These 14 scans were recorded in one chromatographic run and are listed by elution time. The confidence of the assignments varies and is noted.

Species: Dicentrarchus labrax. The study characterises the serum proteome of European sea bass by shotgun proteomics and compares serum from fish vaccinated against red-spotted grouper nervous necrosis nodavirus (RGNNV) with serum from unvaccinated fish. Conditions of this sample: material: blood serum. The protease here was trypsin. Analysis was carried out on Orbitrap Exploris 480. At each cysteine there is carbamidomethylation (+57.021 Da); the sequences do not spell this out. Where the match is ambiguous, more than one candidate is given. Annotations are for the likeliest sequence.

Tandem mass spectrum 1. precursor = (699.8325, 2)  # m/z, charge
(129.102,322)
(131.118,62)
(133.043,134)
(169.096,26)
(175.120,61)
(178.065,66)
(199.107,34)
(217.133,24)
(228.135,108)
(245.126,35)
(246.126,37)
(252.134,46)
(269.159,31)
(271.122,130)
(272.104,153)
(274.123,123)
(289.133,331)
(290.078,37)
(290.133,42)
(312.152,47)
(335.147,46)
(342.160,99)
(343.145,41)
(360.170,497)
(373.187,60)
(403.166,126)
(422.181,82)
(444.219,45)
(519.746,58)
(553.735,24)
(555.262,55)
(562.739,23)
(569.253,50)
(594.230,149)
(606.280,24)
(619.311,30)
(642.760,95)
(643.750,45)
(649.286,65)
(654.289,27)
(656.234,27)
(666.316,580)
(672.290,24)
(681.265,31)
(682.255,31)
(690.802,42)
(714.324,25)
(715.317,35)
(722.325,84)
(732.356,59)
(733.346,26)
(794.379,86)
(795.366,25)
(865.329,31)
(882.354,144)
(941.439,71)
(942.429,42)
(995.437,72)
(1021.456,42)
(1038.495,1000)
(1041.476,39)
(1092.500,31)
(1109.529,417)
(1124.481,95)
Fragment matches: 175.12 [y1], 335.15 [y2], 569.25 [y4], 666.32 [y5], 794.38 [y6], 941.44 [y7], 1038.50 [y8], 519.75 [y8(2+)], 1109.53 [y9], 555.26 [y9(2+)], 619.31 [y10(2+)], 289.13 [b2], 360.17 [b3], 732.36 [b6], 649.29 [y5-NH3], 1021.46 [y8-NH3], 1092.50 [y9-NH3], 271.12 [b2-H2O], 272.10 [b2-NH3], 342.16 [b3-H2O], 343.15 [b3-NH3], 715.32 [b6-NH3], 133.04 [a1], 169.10 [internal AP], 217.13 [internal PF-CO], 245.13 [internal PF], 373.19 [internal PFQ]
Ranking:
- CKAPFQPPHCR via the M+1 peak (0.99)

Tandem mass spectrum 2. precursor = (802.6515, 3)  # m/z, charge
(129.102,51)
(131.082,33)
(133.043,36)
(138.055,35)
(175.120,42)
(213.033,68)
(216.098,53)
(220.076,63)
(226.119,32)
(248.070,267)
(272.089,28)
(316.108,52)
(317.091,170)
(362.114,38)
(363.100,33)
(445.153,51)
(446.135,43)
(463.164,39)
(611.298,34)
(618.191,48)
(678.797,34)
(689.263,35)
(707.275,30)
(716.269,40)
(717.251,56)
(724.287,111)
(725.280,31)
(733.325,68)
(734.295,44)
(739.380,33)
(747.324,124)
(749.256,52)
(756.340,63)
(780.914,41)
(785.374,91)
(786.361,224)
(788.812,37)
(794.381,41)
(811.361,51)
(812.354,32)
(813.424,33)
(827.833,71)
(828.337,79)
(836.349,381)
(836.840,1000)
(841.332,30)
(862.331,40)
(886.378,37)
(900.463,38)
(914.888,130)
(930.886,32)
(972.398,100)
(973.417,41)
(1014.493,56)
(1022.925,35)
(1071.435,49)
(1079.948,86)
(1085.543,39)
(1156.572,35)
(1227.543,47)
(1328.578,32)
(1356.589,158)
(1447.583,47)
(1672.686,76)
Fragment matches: nothing assigned
Ranking: unknown

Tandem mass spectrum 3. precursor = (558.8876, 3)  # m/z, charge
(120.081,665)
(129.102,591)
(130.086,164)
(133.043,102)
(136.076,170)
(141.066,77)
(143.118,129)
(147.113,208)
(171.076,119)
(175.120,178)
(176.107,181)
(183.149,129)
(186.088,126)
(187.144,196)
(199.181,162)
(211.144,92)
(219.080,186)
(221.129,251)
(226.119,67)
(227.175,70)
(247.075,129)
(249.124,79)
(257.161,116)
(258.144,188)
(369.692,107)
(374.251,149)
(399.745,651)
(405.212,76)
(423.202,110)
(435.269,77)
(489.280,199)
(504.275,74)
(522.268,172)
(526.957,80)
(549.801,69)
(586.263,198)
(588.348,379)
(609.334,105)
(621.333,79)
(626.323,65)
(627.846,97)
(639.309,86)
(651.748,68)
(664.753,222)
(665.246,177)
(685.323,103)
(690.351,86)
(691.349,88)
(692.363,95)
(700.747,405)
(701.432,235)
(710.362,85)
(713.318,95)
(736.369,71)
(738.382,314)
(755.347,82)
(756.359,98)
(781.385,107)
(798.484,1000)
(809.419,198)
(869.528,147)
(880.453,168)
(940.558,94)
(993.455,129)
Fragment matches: 147.11 [y1], 186.09 [b2], 700.75 [b12(2+)], 129.10 [y1-H2O], 130.09 [y1-NH3], 257.16 [y2-H2O], 258.14 [y2-NH3], 120.08 [Imm-F], 133.04 [Imm-C(cam)]
Ranking:
- ANAHCMLMNFGDQK plus a calcium ion in place of two protons (+37.947 Da), site not determined (0.40)

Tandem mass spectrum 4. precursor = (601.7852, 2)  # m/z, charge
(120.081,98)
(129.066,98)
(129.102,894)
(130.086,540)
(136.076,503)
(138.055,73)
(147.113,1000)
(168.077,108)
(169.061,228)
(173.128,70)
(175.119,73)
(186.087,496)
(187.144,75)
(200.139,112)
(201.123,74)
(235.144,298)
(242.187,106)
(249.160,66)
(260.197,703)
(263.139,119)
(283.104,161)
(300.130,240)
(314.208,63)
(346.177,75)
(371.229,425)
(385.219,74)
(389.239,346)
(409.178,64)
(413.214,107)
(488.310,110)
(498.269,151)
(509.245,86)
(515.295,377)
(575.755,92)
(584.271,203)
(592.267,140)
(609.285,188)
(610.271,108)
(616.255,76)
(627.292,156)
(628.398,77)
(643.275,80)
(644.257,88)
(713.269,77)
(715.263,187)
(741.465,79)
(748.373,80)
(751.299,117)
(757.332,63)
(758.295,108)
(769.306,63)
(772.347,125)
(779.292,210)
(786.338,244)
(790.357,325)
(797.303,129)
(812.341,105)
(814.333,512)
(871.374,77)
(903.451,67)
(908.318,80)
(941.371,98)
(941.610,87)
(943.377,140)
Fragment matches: 147.11 [y1], 260.20 [y2], 389.24 [y3], 488.31 [y4], 627.29 [y5], 790.36 [y6], 509.25 [y8(2+)], 186.09 [b2], 300.13 [b3], 413.21 [b4], 715.26 [b6], 814.33 [b7], 943.38 [b8], 129.10 [y1-H2O], 130.09 [y1-NH3], 242.19 [y2-H2O], 371.23 [y3-H2O], 609.29 [y5-H2O], 610.27 [y5-NH3], 772.35 [y6-H2O], 168.08 [b2-H2O], 169.06 [b2-NH3], 283.10 [b3-NH3], 797.30 [b7-NH3], 385.22 [a4], 786.34 [a7], 136.08 [Imm-Y]
Ranking:
- GQNIYDVELK and an aluminium ion in place of three protons (+23.958 Da), position not fixed by the fragments (0.90)

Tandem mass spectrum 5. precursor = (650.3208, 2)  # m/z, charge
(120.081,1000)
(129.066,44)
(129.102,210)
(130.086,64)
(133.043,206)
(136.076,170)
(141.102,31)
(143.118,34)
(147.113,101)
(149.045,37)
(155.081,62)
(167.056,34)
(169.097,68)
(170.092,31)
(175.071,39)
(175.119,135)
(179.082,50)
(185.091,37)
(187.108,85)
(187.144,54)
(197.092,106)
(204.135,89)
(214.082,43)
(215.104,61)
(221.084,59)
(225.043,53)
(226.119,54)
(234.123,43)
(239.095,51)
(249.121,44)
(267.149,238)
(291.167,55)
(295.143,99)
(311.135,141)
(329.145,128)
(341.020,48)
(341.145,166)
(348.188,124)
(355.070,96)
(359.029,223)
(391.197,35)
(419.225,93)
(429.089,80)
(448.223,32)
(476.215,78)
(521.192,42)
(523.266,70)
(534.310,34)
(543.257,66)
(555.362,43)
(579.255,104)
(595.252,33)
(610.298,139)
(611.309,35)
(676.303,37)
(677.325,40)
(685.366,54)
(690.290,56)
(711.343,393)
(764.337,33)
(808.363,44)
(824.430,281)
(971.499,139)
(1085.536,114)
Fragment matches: 175.12 [y1], 523.27 [y4], 610.30 [y5], 711.34 [y6], 824.43 [y7], 971.50 [y8], 1085.54 [y9], 215.10 [b2], 329.15 [b3], 476.22 [b4], 197.09 [b2-H2O], 311.14 [b3-H2O], 187.11 [a2], 448.22 [a4], 120.08 [Imm-F], 136.08 [Imm-Y]
Ranking:
- (+42.01)-ATNFLTSGYQR (0.85)

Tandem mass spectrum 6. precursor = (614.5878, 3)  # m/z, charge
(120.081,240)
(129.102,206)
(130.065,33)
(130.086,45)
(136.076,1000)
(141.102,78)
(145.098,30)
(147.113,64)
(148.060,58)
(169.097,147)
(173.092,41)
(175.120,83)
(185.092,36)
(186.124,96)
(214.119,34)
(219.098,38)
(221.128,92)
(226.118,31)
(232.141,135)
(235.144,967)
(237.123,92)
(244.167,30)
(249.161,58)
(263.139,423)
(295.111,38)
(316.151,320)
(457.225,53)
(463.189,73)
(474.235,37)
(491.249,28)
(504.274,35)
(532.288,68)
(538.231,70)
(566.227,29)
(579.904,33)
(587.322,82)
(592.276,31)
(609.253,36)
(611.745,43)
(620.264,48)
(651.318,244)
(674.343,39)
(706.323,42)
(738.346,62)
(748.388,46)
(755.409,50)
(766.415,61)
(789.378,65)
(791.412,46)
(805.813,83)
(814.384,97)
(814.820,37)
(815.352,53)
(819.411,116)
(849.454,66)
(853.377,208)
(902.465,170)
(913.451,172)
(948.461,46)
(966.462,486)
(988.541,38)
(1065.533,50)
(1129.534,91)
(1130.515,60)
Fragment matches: nothing assigned
Ranking: no peptide assigned

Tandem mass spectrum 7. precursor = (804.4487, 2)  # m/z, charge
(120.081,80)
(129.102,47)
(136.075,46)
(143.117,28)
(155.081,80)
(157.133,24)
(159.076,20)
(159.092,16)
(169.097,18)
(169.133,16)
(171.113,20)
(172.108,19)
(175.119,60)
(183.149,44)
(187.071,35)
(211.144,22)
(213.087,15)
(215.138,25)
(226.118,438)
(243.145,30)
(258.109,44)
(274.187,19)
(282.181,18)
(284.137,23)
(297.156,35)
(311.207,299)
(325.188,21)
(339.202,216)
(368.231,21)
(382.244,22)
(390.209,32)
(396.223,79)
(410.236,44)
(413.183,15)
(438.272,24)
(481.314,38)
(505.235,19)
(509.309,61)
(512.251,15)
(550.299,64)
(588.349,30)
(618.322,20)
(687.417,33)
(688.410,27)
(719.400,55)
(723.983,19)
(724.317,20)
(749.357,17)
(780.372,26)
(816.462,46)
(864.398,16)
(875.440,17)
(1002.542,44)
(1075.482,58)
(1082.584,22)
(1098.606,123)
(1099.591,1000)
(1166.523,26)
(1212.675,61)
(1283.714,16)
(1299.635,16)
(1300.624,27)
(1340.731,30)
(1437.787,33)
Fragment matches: 175.12 [y1], 274.19 [y2], 588.35 [y5], 687.42 [y6], 816.46 [y7], 1002.54 [y8], 1099.59 [y9], 550.30 [y9(2+)], 1212.68 [y10], 1283.71 [y11], 1340.73 [y12], 1437.79 [y13], 719.40 [y13(2+)], 171.11 [b2], 325.19 [b4], 396.22 [b5], 509.31 [b6], 143.12 [a2], 368.23 [a5], 481.31 [a6], 155.08 [internal PG], 169.10 [internal AP], 183.15 [internal IP-CO], 211.14 [internal IP], 226.12 [internal APG], 282.18 [internal AIP], 284.14 [internal PW], 297.16 [internal APGA], 339.20 [internal PGAI], 413.18 [internal PWQ(+0.98)], 512.25 [internal PWQ(+0.98)V], 159.09 [Imm-W]
Ranking:
- VAPGAIPWQ(+0.98)VSVQVR (0.95)

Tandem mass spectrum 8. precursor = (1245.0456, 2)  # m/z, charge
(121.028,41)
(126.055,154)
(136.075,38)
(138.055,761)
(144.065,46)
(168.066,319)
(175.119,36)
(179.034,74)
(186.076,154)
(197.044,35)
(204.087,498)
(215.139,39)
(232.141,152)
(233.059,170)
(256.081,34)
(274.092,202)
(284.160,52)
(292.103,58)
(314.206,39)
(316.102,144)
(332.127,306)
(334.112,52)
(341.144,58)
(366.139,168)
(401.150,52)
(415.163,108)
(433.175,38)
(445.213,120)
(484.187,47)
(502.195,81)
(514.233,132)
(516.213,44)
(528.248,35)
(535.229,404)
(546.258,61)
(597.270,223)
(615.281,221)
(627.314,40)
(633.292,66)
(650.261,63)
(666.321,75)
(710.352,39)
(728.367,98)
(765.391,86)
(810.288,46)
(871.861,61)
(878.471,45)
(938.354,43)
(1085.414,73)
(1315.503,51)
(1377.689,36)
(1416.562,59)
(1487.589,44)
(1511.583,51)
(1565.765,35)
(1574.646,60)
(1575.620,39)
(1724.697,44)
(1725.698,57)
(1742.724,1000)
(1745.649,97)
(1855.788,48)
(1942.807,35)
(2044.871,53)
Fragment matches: 175.12 [y1], 666.32 [y5], 765.39 [y6], 878.47 [y7], 1377.69 [y12], 1565.77 [y14], 136.08 [Imm-Y]
Ranking:
- TCDSCGDQGMN(+0.98)GDLVIVYDVNR (0.55)
- TCDSCGDQGMNGDLVIVYDVNR via the M+1 peak (0.05)
The extra dalton could be deamidation or an isotope peak.

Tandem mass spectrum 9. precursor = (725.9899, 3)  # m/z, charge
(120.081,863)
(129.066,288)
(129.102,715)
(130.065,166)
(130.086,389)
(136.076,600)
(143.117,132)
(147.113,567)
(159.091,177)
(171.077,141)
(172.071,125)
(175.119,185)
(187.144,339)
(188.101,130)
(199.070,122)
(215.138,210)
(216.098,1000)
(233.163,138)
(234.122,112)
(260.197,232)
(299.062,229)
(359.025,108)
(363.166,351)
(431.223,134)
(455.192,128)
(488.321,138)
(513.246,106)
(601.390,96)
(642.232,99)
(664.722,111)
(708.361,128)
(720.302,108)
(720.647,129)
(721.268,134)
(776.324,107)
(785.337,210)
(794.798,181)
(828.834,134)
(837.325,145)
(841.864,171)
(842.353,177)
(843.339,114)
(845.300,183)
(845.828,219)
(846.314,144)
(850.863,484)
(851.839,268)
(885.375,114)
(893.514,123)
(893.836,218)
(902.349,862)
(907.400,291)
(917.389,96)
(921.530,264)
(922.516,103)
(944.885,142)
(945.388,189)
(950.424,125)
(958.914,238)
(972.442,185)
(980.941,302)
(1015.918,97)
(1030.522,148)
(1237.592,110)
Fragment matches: 147.11 [y1], 260.20 [y2], 187.14 [y3(2+)], 785.34 [y13(2+)], 850.86 [y14(2+)], 907.40 [y15(2+)], 980.94 [y16(2+)], 216.10 [b2], 363.17 [b3], 129.10 [y1-H2O], 130.09 [y1-NH3], 841.86 [y14-H2O(2+)], 842.35 [y14-NH3(2+)], 199.07 [b2-NH3], 188.10 [a2], 120.08 [Imm-F], 136.08 [Imm-Y]
Ranking:
- TNFIMGYTSTEQYDNILK with a calcium ion in place of two protons (+37.947 Da); the site is not settled (0.40)

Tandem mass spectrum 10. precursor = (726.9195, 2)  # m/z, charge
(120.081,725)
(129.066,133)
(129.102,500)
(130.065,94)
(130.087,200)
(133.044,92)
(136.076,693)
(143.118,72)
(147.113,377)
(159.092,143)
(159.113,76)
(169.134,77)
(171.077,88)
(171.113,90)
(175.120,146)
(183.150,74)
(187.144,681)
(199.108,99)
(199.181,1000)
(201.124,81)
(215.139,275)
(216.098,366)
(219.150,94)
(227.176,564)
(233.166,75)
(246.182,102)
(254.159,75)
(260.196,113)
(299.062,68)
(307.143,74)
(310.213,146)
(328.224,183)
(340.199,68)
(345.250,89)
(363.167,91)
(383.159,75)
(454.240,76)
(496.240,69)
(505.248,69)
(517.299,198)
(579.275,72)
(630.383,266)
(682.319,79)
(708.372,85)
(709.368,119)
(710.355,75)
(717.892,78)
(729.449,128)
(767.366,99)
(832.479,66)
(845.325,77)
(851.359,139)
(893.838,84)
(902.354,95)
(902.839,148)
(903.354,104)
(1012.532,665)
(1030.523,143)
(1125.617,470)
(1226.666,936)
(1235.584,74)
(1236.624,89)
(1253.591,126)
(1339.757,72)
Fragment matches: 147.11 [y1], 246.18 [y2], 345.25 [y3], 517.30 [y5], 630.38 [y6], 729.45 [y7], 1012.53 [y10], 1125.62 [y11], 1226.67 [y12], 1339.76 [y13], 227.18 [b2], 328.22 [b3], 129.10 [y1-H2O], 130.09 [y1-NH3], 310.21 [b3-H2O], 199.18 [a2], 143.12 [internal LG-CO], 171.11 [internal LG], 187.14 [internal LT-CO], 215.14 [internal LT], 383.16 [internal N(-17.03)GEV]
Ranking:
- LLTIN(-17.03)GEVLGDVVK (0.70)

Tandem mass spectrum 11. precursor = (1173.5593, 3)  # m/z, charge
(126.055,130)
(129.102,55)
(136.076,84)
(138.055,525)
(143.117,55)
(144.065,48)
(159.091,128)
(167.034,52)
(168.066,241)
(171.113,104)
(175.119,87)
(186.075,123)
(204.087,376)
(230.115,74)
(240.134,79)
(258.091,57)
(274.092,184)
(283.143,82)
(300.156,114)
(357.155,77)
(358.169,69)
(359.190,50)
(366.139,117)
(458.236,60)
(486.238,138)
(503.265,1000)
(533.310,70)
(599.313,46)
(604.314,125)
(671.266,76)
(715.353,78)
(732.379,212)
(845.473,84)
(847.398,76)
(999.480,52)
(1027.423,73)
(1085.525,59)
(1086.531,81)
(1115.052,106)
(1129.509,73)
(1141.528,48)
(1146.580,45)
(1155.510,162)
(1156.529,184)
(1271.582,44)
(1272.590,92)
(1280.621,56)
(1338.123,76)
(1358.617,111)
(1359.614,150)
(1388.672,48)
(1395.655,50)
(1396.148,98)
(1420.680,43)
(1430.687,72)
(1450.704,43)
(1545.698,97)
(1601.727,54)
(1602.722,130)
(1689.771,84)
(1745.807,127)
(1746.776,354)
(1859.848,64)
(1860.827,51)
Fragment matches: 732.38 [y6], 845.47 [y7], 1280.62 [y22(2+)], 1338.12 [y23(2+)], 1395.66 [y24(2+)], 359.19 [b4], 129.10 [y1-H2O], 715.35 [y6-NH3], 240.13 [b3-H2O], 1396.15 [y24(2+) 13C]
Ranking:
- ASVTQQLDN(+0.98)GFSLETTFDNKM(+15.99)DNVLSLQEQK via the M+1 peak (0.55)

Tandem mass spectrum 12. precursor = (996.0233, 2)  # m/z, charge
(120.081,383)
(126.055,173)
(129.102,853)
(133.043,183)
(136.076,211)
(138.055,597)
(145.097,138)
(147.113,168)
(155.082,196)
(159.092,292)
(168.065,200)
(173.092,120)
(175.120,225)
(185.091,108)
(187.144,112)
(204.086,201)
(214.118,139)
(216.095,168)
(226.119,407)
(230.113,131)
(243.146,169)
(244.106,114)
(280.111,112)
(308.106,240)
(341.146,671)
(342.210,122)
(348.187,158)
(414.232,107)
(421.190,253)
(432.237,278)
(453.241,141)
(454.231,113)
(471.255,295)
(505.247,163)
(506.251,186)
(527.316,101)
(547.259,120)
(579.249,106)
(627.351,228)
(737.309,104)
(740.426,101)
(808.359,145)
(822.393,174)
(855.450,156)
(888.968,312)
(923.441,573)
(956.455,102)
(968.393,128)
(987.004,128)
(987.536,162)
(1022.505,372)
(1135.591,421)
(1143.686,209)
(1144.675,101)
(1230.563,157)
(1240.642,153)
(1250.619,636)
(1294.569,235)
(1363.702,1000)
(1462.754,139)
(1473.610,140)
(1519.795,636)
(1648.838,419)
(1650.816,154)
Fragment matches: 175.12 [y1], 432.24 [y3], 547.26 [y4], 822.39 [y6], 923.44 [y7], 1022.51 [y8], 1135.59 [y9], 1250.62 [y10], 1363.70 [y11], 1462.75 [y12], 1519.80 [y13], 1648.84 [y14], 888.97 [y15(2+)], 214.12 [b2], 342.21 [b3], 471.26 [b4], 627.35 [b6], 740.43 [b7], 855.45 [b8], 453.24 [b4-H2O], 454.23 [b4-NH3], 987.00 [p-NH3(2+)], 243.15 [internal NK], 414.23 [internal KEGV], 120.08 [Imm-F], 159.09 [Imm-W]
Ranking:
- VNKEGVLDLVTFQDWAR via the M+1 peak (0.99)
Protein: Complement component C9 (A0A8C4F532)

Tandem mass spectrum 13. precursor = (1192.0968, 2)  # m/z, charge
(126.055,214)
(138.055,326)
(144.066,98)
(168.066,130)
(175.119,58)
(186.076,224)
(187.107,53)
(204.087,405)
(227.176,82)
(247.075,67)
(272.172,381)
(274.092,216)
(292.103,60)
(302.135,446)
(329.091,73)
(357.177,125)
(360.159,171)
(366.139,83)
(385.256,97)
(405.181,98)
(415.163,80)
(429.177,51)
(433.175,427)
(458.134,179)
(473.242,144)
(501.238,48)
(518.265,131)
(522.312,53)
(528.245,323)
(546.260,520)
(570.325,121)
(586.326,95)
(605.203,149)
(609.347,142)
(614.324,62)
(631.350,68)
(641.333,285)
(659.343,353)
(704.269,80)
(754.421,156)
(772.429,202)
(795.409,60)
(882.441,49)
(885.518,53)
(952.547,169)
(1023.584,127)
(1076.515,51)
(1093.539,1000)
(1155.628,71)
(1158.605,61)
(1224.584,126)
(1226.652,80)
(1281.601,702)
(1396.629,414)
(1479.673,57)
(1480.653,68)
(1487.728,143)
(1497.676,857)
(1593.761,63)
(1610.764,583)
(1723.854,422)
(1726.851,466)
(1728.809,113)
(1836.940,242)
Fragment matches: 175.12 [y1], 272.17 [y2], 385.26 [y3], 522.31 [y4], 609.35 [y5], 795.41 [y7], 882.44 [y8], 1093.54 [y10], 1224.58 [y11], 1281.60 [y12], 1396.63 [y13], 1497.68 [y14], 1610.76 [y15], 1723.85 [y16], 1836.94 [y17], 187.11 [b2], 302.14 [b3], 433.18 [b4], 546.26 [b5], 659.34 [b6], 772.43 [b7], 885.52 [b8], 1158.61 [b11], 1076.52 [y10-NH3], 1479.67 [y14-H2O], 1480.65 [y14-NH3], 415.16 [b4-H2O], 528.25 [b5-H2O], 641.33 [b6-H2O], 754.42 [b7-H2O], 405.18 [a4], 518.27 [a5], 631.35 [a6], 227.18 [internal II], 247.08 [internal DM], 360.16 [internal DMI], 473.24 [internal DMII]
Ranking:
- SVDMIILLTDGMPNSGESHLPR via the M+1 peak (0.99)

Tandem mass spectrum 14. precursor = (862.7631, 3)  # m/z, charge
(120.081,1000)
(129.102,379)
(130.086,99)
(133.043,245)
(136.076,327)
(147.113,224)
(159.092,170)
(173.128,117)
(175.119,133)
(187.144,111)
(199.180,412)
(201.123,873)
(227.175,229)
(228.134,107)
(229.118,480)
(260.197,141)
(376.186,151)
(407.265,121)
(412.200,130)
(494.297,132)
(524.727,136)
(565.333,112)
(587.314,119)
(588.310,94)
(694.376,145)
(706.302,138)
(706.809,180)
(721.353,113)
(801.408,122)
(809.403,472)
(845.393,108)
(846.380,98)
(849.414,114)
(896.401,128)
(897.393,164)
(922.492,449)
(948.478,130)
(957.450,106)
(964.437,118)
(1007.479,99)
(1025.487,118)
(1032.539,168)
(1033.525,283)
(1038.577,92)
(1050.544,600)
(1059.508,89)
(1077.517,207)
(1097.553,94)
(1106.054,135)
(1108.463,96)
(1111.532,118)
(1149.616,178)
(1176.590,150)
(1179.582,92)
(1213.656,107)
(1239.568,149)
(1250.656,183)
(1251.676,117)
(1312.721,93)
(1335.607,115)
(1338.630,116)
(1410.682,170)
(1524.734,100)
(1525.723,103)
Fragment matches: 147.11 [y1], 260.20 [y2], 407.27 [y3], 494.30 [y4], 565.33 [y5], 694.38 [y6], 809.40 [y7], 922.49 [y8], 1050.54 [y9], 1149.62 [y10], 1250.66 [y11], 1410.68 [y12], 1106.05 [y20(2+)], 1179.58 [y21(2+)], 229.12 [b2], 376.19 [b3], 964.44 [b9], 1077.52 [b10], 1176.59 [b11], 129.10 [y1-H2O], 130.09 [y1-NH3], 1032.54 [y9-H2O], 1033.53 [y9-NH3], 1059.51 [b10-H2O], 201.12 [a2], 228.13 [internal VQ], 120.08 [Imm-F], 133.04 [Imm-C(cam)]
Ranking:
- DLFSN(+0.98)NKGSLVCTVQIDEASFIK (0.50)
- DLFSNN(+0.98)KGSLVCTVQIDEASFIK (0.40)
Localization is not certain.
Protein: Ig-like domain-containing protein (A0A8C4IS96)